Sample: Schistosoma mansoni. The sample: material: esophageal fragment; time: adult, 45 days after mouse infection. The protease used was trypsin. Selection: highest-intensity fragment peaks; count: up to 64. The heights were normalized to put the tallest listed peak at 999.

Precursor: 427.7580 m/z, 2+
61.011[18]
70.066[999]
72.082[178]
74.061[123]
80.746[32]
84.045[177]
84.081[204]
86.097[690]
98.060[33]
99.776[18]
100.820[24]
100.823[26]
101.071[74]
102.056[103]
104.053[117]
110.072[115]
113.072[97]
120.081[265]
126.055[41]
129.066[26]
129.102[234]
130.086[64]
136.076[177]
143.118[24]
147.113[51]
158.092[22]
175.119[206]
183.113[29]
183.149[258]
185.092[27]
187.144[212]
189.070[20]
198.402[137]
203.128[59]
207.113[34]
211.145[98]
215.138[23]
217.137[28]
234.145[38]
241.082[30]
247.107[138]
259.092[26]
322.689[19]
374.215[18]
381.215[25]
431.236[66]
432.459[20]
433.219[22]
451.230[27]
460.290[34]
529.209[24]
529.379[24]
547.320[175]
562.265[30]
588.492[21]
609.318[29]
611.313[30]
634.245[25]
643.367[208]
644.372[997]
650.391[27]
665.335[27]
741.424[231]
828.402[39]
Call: LPPSATLR, near certain
Modified residues: none | Molecular formula: C38H67N11O11 | Monoisotopic mass: 853.5022 Da | Error: -0.8 ppm | Matched intensity: 55% | Backbone bonds with an ion: 5 of 7 | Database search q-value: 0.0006 | Residues whose order the peaks leave open: A5-L7
Fragment matches: {"70.066": "immonium P", "74.061": "immonium T", "86.097": "immonium L/I", "158.092": "y1-NH3", "175.119": "y1", "183.149": "a2", "185.092": "int PS", "187.144": "int TL-CO", "211.145": "b2", "215.138": "int TL", "322.689": "y6 2+", "460.290": "y4", "547.320": "y5", "644.372": "y6", "741.424": "y7"}